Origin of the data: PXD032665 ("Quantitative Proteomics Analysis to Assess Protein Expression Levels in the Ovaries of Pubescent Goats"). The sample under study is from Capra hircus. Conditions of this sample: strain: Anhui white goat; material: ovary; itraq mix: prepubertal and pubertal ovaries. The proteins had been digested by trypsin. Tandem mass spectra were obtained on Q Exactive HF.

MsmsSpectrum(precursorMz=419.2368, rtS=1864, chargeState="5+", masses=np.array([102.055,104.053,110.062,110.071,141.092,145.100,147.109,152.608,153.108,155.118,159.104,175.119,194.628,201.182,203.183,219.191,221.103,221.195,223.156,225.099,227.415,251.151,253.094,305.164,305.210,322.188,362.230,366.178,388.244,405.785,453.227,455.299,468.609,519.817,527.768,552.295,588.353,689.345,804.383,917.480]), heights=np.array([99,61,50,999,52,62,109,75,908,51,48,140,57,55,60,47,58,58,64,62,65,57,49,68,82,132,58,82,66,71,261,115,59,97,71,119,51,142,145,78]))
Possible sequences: {"(itraq8)-TK(itraq8)AEHLDHVMFR": "99%"}
Precursor error: -1.6 ppm; Share of listed intensity explained: 59%; Backbone bonds with an ion: 9 of 11; Observed mass: 2091.148 Da; Order not fixed by the main ion series: T1-A3
Matched peaks:
- imm H, 110.071
- y3+, 453.227
- y6+, 804.383
- y5+, 689.345
- y1+, 175.119
- y2+, 322.188
- y4+, 552.295
- b3++, 455.299
- imm E, 102.055
- b4++, 519.817
- HLD internal, 366.178
- whole tag, 305.210
- y8++, 527.768
- y2-NH3+, 305.164
- HL-CO internal, 223.156
- DH-CO internal, 225.099
- imm M, 104.053
- b7+++, 468.609
- HL internal, 251.151
- b5++, 588.353
- DH internal, 253.094